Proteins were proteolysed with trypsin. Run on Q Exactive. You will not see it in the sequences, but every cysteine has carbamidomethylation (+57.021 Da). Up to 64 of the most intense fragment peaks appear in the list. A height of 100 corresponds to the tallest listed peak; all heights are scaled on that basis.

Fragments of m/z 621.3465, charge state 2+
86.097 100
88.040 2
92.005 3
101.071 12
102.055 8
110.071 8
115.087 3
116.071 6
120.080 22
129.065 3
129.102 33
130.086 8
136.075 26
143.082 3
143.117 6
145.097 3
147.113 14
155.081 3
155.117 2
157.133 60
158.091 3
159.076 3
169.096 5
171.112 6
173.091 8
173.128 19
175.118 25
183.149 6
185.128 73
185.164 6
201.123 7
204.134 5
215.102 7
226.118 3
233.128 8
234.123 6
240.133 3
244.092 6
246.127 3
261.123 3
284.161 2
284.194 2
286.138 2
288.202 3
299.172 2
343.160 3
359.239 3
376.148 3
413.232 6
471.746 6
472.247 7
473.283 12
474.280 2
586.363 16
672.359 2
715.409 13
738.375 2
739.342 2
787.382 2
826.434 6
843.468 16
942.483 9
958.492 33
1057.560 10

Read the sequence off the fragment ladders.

Taking the precursor at m/z 621.3465 with its charge of 2+, we get a neutral mass of 1240.678 Da.

y series from the C-terminal end, starting value H2O + H+ (19.018):
y1 175.118: +156.100 = R
y2 288.202: +113.084 = L/I
y3 359.239: +71.037 = A
y4 473.283: +114.044 = N
y5 586.363: +113.080 = L/I
y6 715.409: +129.046 = E
y7 843.468: +128.059 = Q
y8 958.492: +115.024 = D
y9 1057.560: +99.068 = V
Difference between MH+ and the last y ion: 184.13 = a gap (could be A + L/I, in either order)

Starting from a proton (1.007), the b series reads from the N-terminus:
b2 185.128: +184.121 = a gap (could be A + L/I, in either order)
b3 284.194: +99.066 = V

Partial sequence: [184.121]VDQELNALR. L is written for L/I.

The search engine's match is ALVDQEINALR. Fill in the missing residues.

- AL: calculated 184.121, observed 184.121
Its calculated mass is 1240.678 Da, and the precursor gives 1240.678.

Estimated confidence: secure
Assignments:
86.097 → Imm-L/I
88.040 → Imm-D
101.071 → Imm-Q
102.055 → Imm-E
157.133 → a2
158.091 → y1-NH3
175.118 → y1
185.128 → b2
215.102 → int(VD)
244.092 → int(DQ)
284.194 → b3
288.202 → y2
299.172 → int(INA)
343.160 → int(VDQ)
359.239 → y3
413.232 → y7-H2O²⁺
473.283 → y4
586.363 → y5
715.409 → y6
826.434 → y7-NH3
843.468 → y7
958.492 → y8
1057.560 → y9